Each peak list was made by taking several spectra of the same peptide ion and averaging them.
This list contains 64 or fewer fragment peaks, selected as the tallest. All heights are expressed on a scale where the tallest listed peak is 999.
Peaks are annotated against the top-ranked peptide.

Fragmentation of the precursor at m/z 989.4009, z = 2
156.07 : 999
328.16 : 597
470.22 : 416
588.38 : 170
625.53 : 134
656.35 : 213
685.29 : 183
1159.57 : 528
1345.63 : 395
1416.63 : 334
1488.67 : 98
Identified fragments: 156.07 (y1+), 685.29 (y6+), 1159.57 (y12+), 1345.63 (y14+), 1416.63 (y15+)
Peptide call: YPDDAADASGDASGATDELH (confidence 90%)
PTMs: none
Chemical formula: C80H116N22O37
Calculated monoisotopic mass: 1976.7872 Da

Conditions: Taxon: Zea mays. Precursors were fragmented using HCD. The fragment scans are low resolution (about ±0.5 m/z).